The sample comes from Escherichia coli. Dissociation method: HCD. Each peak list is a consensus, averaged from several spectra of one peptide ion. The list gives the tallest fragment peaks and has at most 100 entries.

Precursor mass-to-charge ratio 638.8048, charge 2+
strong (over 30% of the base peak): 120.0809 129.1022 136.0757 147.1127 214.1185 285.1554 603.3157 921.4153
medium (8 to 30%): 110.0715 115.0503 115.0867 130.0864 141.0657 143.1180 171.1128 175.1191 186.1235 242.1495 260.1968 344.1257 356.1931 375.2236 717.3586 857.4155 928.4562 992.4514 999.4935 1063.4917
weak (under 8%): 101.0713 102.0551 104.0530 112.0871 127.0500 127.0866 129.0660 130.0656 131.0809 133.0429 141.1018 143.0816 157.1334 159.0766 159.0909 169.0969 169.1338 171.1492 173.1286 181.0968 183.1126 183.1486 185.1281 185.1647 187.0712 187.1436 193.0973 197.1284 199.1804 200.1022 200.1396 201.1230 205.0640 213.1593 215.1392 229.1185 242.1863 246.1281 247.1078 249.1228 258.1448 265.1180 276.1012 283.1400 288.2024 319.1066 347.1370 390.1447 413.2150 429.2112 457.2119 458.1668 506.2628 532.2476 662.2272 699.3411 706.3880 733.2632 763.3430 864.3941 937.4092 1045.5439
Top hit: (+43.01)-AVAAGM(+15.99)NPMDLK
P(correct): 0.99
PTMs: carbamylation on the N-terminus and oxidation on M6
Monoisotopic mass: 1275.5951 Da
From protein: Chaperonin GroEL (groEL, P0A6F5)
Position in protein: 106-117
Order taken from the database: none
Marked peaks:
y1	147.1127
y2	260.1968
y3	375.2236
y4	506.2628
y5	603.3157
y6	717.3586
y7	864.3941
y8	921.4153
y9	992.4514
y10	1063.4917
y10^2	532.2476
b1	115.0503
b2	214.1185
b3	285.1554
b4	356.1931
b5	413.2150
y1-18	129.1022
y1-17	130.0864
y2-18	242.1863
y8-64	857.4155
y9-64	928.4562
y10-64	999.4935
a2	186.1235
internal AG-28	101.0713
internal AA-28	115.0867
internal AG	129.0660
internal AA	143.0816
internal VA-28	143.1180
internal VA	171.1128
internal AAG	200.1022
internal DL-28	201.1230
internal GM(+15.99)	205.0640
internal DL	229.1185
internal VAA	242.1495
internal AGM(+15.99)	276.1012
internal GM(+15.99)N	319.1066
internal PMD	344.1257
internal AAGM(+15.99)	347.1370
internal AGM(+15.99)N	390.1447
internal PMDL	457.2119
internal NPMD	458.1668
M immonium	104.0530